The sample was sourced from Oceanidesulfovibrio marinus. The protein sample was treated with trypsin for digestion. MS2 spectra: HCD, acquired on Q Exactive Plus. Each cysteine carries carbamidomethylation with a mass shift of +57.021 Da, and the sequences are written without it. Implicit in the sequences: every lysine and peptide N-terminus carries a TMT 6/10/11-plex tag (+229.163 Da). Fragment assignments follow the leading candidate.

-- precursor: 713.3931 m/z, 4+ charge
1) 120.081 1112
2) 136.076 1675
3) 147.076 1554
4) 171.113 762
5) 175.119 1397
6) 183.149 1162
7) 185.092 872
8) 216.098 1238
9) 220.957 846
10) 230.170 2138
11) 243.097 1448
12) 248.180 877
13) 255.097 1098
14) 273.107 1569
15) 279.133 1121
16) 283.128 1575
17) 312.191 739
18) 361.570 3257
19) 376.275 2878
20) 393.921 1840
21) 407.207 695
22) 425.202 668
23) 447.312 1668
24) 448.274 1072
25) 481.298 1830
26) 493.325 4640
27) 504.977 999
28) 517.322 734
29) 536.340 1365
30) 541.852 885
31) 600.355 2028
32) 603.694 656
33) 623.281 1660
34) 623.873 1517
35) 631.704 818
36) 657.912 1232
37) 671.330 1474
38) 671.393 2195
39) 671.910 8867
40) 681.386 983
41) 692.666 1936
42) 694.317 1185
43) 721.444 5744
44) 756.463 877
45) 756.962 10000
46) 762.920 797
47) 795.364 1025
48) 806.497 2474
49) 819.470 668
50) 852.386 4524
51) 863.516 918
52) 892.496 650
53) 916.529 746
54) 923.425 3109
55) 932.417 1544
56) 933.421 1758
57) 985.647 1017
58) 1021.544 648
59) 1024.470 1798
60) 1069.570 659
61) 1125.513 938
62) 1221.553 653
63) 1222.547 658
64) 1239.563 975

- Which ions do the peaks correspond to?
  m/z 175.119: y1+
m/z 407.207: y3+
m/z 623.281: y5+
m/z 694.317: y6+
m/z 795.364: y7+
m/z 852.386: y8+
m/z 923.425: y9+
m/z 1024.470: y10+
m/z 1125.513: y11+
m/z 1239.563: y12+
m/z 985.647: b5+
m/z 493.325: b5++
m/z 541.852: b6++
m/z 671.910: b8++
m/z 721.444: b9++
m/z 756.962: b10++
m/z 806.497: b11++
m/z 863.516: b12++
m/z 1221.553: y12-H2O+
m/z 171.113: internal-VA
m/z 216.098: internal-NT
m/z 136.076: imm Y
m/z 230.170: tag ion
m/z 1222.547: y12-H2O+ M+1

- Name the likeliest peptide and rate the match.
  STKPLPPYVAVNTTAGTASEMTR
Match confidence: very high, 99%
Alternative assignments: n/a